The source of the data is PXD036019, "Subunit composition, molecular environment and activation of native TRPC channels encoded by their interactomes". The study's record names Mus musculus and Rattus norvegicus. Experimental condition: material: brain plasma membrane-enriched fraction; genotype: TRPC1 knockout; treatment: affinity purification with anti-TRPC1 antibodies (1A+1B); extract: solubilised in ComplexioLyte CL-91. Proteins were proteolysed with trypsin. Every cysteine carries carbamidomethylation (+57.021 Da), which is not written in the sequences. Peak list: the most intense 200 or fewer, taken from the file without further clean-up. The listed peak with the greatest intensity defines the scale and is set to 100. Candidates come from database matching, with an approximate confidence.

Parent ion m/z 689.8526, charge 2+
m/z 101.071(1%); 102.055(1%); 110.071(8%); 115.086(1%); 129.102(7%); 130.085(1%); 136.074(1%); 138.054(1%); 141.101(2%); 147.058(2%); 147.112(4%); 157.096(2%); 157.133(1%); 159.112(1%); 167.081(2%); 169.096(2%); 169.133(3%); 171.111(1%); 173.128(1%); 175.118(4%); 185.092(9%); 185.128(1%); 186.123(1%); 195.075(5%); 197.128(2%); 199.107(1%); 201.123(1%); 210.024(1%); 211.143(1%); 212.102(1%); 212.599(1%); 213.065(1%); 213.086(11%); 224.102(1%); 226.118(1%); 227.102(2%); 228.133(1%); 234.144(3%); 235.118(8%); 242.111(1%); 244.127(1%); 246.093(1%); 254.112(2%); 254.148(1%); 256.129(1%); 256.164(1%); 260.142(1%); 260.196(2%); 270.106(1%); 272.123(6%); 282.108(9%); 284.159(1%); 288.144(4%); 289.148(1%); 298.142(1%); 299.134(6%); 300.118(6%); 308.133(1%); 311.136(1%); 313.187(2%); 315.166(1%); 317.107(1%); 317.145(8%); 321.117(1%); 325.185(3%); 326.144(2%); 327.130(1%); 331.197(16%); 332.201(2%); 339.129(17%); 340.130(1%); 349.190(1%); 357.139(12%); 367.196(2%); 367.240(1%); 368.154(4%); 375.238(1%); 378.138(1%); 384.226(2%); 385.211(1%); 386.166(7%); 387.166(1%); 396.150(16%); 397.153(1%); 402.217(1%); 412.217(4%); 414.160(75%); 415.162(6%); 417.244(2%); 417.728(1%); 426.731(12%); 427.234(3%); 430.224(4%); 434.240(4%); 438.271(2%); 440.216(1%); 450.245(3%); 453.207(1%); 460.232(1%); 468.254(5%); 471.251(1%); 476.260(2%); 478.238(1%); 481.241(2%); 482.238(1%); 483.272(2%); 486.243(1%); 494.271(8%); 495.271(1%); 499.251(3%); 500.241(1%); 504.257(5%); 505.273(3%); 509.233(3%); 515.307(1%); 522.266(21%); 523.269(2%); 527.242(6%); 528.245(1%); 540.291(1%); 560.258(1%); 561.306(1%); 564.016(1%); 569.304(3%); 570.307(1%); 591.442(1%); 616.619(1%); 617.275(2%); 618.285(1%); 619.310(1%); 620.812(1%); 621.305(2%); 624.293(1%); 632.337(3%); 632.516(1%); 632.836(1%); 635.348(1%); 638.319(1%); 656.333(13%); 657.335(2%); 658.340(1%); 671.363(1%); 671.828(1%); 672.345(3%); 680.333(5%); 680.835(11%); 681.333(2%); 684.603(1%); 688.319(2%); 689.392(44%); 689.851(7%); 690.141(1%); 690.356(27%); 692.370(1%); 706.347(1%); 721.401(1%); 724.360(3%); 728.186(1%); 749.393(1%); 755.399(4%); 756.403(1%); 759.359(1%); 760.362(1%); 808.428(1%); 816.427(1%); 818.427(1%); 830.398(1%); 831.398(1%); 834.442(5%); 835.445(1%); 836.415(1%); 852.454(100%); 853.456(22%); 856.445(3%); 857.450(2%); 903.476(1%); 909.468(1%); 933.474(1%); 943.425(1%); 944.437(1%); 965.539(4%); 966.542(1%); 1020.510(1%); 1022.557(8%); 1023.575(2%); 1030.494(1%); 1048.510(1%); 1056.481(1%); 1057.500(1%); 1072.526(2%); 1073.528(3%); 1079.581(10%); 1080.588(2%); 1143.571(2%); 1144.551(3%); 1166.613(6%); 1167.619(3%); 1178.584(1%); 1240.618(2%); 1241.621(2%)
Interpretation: (+27.99)-SPSGGLPVSTHPSK (likely, 80%); alternatively S(+27.99)PSGGLPVSTHPSK (unlikely, 10%)
The fragments leave the site open.
Protein match: Protein piccolo (Pclo, Q9QYX7); Residues: 2306-2319; Precursor neutral mass: 1377.691 Da
Annotation (top candidate): 110.071 [immonium H], 129.102 [y1-H2O], 130.085 [y1-NH3], 147.112 [y1], 169.133 [internal-PV-CO], 171.111 [internal-GL], 185.092 [a2], 195.075 [b2-H2O], 197.128 [internal-PV], 211.143 [internal-LP], 213.086 [b2], 224.102 [internal-PSG-H2O], 228.133 [internal-GGL], 234.144 [y2], 235.118 [internal-HP], 242.111 [internal-PSG], 272.123 [a3], 282.108 [b3-H2O], 284.159 [internal-PVS], 299.134 [internal-PSGG], 300.118 [b3], 308.133 [internal-STH-H2O], 313.187 [y3-H2O], 315.166 [internal-SGGL], 325.185 [internal-GGLP], 326.144 [internal-STH], 331.197 [y3], 332.201 [y3 iso1], 339.129 [b4-H2O], 340.130 [b4-H2O iso1], 357.139 [b4], 385.211 [internal-PVST], 386.166 [a5], 387.166 [a5 iso1], 396.150 [b5-H2O], 397.153 [b5-H2O iso1], 412.217 [internal-PSGGL], 414.160 [b5], 415.162 [b5 iso1], 417.728 [y8-H2O 2+], 426.731 [y8 2+], 427.234 [y8 2+ iso1], 450.245 [y4-H2O], 468.254 [y4], 483.272 [y9 2+], 499.251 [a6], 509.233 [b6-H2O], 522.266 [internal-PVSTH], 523.269 [internal-PVSTH iso1], 527.242 [b6], 528.245 [b6 iso1], 540.291 [y11 2+], 569.304 [y5], 570.307 [y5 iso1], 619.310 [internal-PVSTHP], 624.293 [b7], 632.337 [y13 2+], 632.836 [y13 2+ iso1], 638.319 [y6-H2O], 656.333 [y6], 657.335 [y6 iso1], 658.340 [y6 iso2], 689.851 [precursor 2+], 755.399 [y7], 756.403 [y7 iso1], 834.442 [y8-H2O], 835.445 [y8-H2O iso1], 852.454 [y8], 853.456 [y8 iso1], 965.539 [y9], 966.542 [y9 iso1], 1020.510 [a11], 1022.557 [y10], 1023.575 [y10 iso1], 1030.494 [b11-H2O], 1048.510 [b11], 1079.581 [y11], 1080.588 [y11 iso1], 1166.613 [y12], 1167.619 [y12 iso1]